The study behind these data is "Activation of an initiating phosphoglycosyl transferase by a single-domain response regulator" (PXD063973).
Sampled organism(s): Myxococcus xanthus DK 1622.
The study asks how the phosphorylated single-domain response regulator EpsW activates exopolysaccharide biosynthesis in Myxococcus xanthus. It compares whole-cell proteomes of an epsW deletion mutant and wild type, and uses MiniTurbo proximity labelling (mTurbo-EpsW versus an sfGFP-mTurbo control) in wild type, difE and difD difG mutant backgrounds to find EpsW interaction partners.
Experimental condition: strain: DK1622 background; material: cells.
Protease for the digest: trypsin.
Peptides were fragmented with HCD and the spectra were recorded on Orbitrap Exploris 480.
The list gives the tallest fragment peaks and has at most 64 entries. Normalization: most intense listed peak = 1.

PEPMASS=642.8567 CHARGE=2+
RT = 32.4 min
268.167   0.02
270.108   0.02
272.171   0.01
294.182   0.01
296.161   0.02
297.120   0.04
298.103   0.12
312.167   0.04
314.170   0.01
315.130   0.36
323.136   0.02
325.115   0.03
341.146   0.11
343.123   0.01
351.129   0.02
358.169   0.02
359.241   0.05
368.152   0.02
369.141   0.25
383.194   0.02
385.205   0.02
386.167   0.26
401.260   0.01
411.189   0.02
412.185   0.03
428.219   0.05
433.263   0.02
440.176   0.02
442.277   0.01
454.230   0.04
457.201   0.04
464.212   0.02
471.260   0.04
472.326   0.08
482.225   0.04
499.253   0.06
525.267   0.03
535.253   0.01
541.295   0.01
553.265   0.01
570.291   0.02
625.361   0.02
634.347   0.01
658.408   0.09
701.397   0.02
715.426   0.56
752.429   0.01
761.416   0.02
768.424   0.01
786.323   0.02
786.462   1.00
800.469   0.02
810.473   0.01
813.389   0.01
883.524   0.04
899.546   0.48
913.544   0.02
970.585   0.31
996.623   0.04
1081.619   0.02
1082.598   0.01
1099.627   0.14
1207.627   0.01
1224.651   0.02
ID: ANEAIAGWLLAR, 0.98
Modified residues: none | Monoisotopic mass: 1283.6986 Da | Matched intensity: 81% | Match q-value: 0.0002 | Protein match: exoribonuclease II (MXAN_0024, Q1DGB6) | Measured neutral mass: 1283.699 Da | Cleavage: one end was not made by the enzyme
Annotated peaks:
359.241: y3+
472.326: y4+
658.408: y5+
715.426: y6+
786.462: y7+
899.546: y8+
970.585: y9+
1099.627: y10+
315.130: b3+
386.167: b4+
499.253: b5+
570.291: b6+
813.389: b8+
1081.619: y10-H2O+
1082.598: y10-NH3+
297.120: b3-H2O+
298.103: b3-NH3+
369.141: b4-NH3+
482.225: b5-NH3+
553.265: b6-NH3+
471.260: a5+
634.347: precursor-NH3++
296.161: EAI-H2O internal
314.170: EAI internal